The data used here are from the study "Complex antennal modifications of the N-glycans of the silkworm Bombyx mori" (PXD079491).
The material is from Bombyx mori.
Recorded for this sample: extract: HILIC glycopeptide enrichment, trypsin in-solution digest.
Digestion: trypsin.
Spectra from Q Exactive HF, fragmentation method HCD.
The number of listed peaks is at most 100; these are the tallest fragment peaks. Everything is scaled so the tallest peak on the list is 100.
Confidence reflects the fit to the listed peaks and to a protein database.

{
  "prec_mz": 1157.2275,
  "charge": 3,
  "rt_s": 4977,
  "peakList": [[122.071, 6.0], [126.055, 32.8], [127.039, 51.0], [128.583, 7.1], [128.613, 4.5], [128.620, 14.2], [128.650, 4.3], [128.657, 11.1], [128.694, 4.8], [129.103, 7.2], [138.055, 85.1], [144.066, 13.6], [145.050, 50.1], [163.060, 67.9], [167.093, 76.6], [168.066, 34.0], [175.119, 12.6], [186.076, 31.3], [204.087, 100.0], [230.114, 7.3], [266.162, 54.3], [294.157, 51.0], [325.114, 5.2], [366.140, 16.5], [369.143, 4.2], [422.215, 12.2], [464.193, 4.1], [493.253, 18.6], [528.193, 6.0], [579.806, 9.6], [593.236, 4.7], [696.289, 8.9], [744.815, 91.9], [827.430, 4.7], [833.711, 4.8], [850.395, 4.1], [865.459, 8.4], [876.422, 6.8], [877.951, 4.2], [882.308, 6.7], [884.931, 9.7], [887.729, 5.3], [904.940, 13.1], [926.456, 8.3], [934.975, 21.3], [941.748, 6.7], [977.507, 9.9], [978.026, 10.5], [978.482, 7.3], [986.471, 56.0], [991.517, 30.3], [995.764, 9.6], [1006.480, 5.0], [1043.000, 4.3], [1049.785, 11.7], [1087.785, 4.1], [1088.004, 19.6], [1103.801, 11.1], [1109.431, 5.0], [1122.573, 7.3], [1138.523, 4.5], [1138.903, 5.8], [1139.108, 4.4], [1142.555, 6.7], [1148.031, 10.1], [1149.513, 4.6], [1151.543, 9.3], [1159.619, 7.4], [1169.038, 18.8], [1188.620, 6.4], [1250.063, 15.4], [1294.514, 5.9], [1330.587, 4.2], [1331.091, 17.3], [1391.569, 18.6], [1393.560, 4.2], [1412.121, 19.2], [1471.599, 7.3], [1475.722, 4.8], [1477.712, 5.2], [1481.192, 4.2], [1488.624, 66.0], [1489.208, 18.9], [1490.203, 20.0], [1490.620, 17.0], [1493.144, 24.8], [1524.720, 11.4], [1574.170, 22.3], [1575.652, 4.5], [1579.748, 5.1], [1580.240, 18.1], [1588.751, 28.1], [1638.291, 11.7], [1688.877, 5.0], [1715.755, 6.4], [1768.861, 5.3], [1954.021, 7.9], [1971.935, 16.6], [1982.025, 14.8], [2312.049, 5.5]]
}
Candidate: H[+57.0215]VQAPVTRPDAPVNNTGGLPPGQNIC[+57.0215]EEC[+57.0215]ER
Confidence: 0.50
Not ruled out: [+57.0215]-HVQAPVTRPDAPVNNTGGLPPGQNIC[+57.0215]EEC[+57.0215]ER (confidence 0.35)
Protein match: PDZ and LIM domain protein Zasp (A0A8R2R3L2)
Assigned peaks, assuming the first: y12++ 744.815, a1+ 167.093, y12+ 1488.624, a2+ 266.162, b2+ 294.157, b19++ 991.517, y29++ 1588.751, b18++ 934.975, y27++ 1489.208, y11+ 1391.569, b4+ 493.253, y29-NH3++ 1580.240, b19+ 1982.025, y1+ 175.119, b3+ 422.215, y30++ 1638.291, y28++ 1524.720, b10++ 579.806, prec-NH3+++ 1151.543, y11++ 696.289, b18-NH3++ 926.456, a19+ 1954.021, y12-NH3+ 1471.599, y6+ 882.308, y15+ 1715.755, y10+ 1294.514, y21+ 2312.049, y29-H2O++ 1579.748, y8+ 1109.431, y4+ 593.236, b15++ 827.430, b16++ 877.951, y3+ 464.193